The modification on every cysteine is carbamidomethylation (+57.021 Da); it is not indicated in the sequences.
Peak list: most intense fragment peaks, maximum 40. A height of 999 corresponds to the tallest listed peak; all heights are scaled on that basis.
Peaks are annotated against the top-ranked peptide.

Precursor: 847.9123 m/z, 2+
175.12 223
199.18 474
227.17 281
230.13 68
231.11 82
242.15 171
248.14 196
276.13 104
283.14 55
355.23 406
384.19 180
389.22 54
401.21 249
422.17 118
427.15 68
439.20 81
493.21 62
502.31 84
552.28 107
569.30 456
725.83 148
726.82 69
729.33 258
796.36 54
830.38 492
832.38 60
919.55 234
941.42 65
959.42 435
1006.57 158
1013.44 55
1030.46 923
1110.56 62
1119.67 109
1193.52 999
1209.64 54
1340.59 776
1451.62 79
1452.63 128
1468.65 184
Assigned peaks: 175.12 -> y1; 401.21 -> y3; 569.30 -> y5; 729.33 -> y6; 830.38 -> y7; 959.42 -> y8; 1030.46 -> y9; 1193.52 -> y10; 1340.59 -> y11; 1468.65 -> y12; 227.17 -> b2; 355.23 -> b3; 502.31 -> b4; 384.19 -> y3-NH3; 552.28 -> y5-NH3; 941.42 -> y8-H2O; 1013.44 -> y9-NH3; 1451.62 -> y12-NH3; 725.83 -> y12-H2O(2+); 199.18 -> a2; 242.15 -> int LQ; 248.14 -> int QF-CO; 276.13 -> int QF; 389.22 -> int LQF; 439.20 -> int QFY; 1452.63 -> y12-NH3+i
Proposed sequence: LLQFYAETCPAPER
Est. probability: 0.99
Alternative assignments: -
Formula: C76H115N19O23S
Precursor error: -2.0 ppm
Share of listed intensity explained: 86%
Measured neutral mass: 1693.810 Da

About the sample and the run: The sample was sourced from Homo sapiens. Recorded for this sample: material: retinal pigment epithelium, organelle-enriched fraction; clinical group: early AMD (Minnesota Grading System stage 2). Proteolysis: trypsin. MS instrument: Orbitrap Fusion Lumos.